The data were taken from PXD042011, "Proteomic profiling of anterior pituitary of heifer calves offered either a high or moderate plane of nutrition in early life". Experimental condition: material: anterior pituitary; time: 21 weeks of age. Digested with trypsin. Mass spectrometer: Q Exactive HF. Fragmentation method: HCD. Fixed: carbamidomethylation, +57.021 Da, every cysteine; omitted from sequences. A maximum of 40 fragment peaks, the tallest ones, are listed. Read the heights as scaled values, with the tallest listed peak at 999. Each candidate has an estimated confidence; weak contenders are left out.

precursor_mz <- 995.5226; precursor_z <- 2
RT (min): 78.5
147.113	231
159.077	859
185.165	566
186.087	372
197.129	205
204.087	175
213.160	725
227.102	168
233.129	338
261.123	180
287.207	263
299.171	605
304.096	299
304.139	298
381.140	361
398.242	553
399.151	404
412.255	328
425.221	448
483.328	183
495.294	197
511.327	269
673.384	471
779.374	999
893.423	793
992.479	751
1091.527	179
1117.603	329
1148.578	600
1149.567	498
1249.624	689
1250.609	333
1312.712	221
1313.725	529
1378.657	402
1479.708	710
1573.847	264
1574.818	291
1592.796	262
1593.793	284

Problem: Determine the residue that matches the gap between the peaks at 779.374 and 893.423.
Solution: With a residue mass of 114.043, asparagine (N) matches the gap of 114.049.

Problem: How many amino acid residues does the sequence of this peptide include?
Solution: Length: 18 residues.

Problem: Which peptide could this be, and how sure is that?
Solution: VLGQLTETGVVNPEQFMK 99%

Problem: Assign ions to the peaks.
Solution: 147.11 (y1) | 159.08 (internal-TG) | 185.17 (a2) | 186.09 (internal-GQ) | 213.16 (b2) | 227.10 (internal-PE) | 261.12 (y2-NH3) | 299.17 (internal-LGQ) | 398.24 (b4) | 412.26 (internal-LGQL) | 425.22 (y3) | 483.33 (a5) | 511.33 (b5) | 779.37 (y6) | 893.42 (y7) | 992.48 (y8) | 1148.58 (y10) | 1249.62 (y11) | 1378.66 (y12) | 1479.71 (y13) | 1574.82 (y14-H2O) | 1592.80 (y14) | 1593.79 (y14 M+1)

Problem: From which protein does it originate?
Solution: Glucosamine 6-phosphate N-acetyltransferase (GNPNAT1, Q08DV2), residues 56 to 73.

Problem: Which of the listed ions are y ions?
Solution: y1, y3, y6, y7, y8, y10, y11, y12, y13 and y14.

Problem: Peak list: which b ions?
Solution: b2, b4 and b5.

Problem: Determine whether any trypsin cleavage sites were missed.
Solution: Zero.